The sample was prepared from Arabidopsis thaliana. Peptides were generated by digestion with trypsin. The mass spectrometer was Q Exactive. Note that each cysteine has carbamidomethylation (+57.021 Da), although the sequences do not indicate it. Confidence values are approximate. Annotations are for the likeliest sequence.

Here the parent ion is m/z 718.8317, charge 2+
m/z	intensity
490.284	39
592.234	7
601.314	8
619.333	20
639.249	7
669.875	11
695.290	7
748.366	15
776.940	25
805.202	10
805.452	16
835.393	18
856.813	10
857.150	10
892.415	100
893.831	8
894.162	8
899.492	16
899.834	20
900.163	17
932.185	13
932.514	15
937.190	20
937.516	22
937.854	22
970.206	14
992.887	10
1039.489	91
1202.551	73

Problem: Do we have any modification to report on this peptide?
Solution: Modifications to report: none.

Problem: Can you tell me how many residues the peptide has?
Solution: A total of 12 residues.

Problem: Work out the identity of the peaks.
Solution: 490.284 y4, 601.314 y5-H2O, 619.333 y5, 748.366 y6, 835.393 y7, 892.415 y8, 1039.489 y9, 1202.551 y10

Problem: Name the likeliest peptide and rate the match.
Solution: {"AYYFGSEEAMIR": "near certain, 99%"}

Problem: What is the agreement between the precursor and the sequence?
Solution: Calc. m/z 718.8294, error +3.2 ppm.

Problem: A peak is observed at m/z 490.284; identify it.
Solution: m/z 490.284 is y4: the last 4 residues (AMIR), charge 1+.